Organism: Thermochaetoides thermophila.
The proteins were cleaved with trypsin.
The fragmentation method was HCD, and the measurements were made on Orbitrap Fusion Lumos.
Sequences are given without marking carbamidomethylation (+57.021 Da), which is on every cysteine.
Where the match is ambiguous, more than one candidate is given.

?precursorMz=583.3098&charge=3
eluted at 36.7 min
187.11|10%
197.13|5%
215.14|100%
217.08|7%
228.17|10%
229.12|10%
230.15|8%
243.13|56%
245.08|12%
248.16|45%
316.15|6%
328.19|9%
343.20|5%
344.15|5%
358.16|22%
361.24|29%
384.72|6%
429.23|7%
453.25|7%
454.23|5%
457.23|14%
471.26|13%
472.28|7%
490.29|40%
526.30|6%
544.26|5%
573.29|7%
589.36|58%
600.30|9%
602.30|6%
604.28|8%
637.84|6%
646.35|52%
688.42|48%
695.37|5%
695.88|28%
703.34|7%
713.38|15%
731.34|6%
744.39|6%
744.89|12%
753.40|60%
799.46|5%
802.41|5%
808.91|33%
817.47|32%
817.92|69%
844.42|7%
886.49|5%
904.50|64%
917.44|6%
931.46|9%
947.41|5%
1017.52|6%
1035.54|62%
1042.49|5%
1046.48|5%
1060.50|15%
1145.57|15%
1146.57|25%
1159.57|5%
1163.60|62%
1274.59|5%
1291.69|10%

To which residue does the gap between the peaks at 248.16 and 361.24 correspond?
The distance between the peaks is 113.08, which fits the residue mass of leucine or isoleucine (L/I), 113.08.

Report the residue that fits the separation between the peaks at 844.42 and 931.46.
Measured gap 87.04 versus residue mass 87.03: a match to serine (S).

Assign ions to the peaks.
m/z 248.16: y_2 +TK
m/z 361.24: y_3 +I
m/z 490.29: y_4 +E
m/z 589.36: y_5 +V
m/z 688.42: y_6 +V
m/z 817.47: y_7 +E
m/z 904.50: y_8 +S
m/z 1035.54: y_9 +M
m/z 1163.60: y_10 +Q
m/z 1291.69: y_11 +K
m/z 646.35: y_11^2
m/z 695.88: y_12^2 +V
m/z 753.40: y_13^2 +D
m/z 817.92: y_14^2 +E
m/z 243.13: b_2 +IE
m/z 358.16: b_3 +D
m/z 457.23: b_4 +V
m/z 713.38: b_6 +KQ
m/z 844.42: b_7 +M
m/z 931.46: b_8 +S
m/z 1060.50: b_9 +E
m/z 1159.57: b_10 +V
m/z 230.15: y_2-H2O
m/z 472.28: y_4-H2O
m/z 799.46: y_7-H2O
m/z 886.49: y_8-H2O
m/z 1017.52: y_9-H2O
m/z 1146.57: y_10-NH3
m/z 573.29: y_10-H2O^2
m/z 637.84: y_11-NH3^2
m/z 744.39: y_13-H2O^2
m/z 744.89: y_13-NH3^2
m/z 808.91: y_14-H2O^2
m/z 695.37: b_6-H2O
m/z 1042.49: b_9-H2O
m/z 215.14: a_2
m/z 429.23: a_4
m/z 217.08: internal-SE
m/z 228.17: internal-VK
m/z 229.12: internal-EV
m/z 245.08: internal-ED
m/z 316.15: internal-SEV
m/z 328.19: internal-EVV
m/z 343.20: internal-DVK
m/z 344.15: internal-EDV
m/z 471.26: internal-DVKQ

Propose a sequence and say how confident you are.
IEDVKQMSEVVEITK
Reliability: confident, 99%

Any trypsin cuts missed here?
1 (after K5).

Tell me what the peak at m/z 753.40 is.
Identity of m/z 753.40: y_13^2 - the last 13 residues (DVKQMSEVVEITK), charge 2+.

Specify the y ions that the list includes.
y2, y3, y4, y5, y6, y7, y8, y9, y10, y11, y12, y13 and y14.

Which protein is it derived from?
ATP synthase subunit 4 (CTHT_0003360, G0RZL3, Chaetomium thermophilum), residues 143 to 157.